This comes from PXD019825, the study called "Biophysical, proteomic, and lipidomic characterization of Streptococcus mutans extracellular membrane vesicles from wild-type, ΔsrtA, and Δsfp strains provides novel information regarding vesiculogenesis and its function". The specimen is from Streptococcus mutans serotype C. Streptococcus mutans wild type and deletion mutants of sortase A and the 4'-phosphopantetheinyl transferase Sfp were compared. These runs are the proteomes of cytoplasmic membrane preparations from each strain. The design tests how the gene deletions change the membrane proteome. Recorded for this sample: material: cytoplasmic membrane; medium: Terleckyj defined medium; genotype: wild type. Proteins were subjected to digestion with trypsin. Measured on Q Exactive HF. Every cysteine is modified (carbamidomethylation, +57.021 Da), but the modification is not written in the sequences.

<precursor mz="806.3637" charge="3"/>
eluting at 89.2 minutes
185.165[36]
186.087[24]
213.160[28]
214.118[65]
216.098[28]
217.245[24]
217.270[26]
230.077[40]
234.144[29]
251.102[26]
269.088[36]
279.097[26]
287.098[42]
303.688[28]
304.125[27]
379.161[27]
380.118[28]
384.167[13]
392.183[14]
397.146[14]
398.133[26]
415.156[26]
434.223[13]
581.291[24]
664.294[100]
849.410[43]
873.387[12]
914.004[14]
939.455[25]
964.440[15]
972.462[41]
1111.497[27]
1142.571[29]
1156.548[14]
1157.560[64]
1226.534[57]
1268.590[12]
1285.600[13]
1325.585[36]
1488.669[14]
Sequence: DNGQIWSQYVDFDGKPSMDSK, confident
Elemental formula: C105H153N27O37S
Matched intensity: 46%
Cleavages seen: 10 of 20
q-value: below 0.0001
Protein: Phosphoribosylformylglycinamidine synthase (IGS65_007835, A0AAX1K1G7)
Residues: 1164-1184
Taxon: Streptococcus mutans
Assignments:
234.14,y2
664.29,y6
849.41,y8
964.44,y9
1111.50,y10
1226.53,y11
1488.67,y13
230.08,b2
287.10,b3
415.16,b4
269.09,b3-H2O
397.15,b4-H2O
398.13,b4-NH3
186.09,internal-GQ
216.10,internal-SQ
379.16,internal-SQY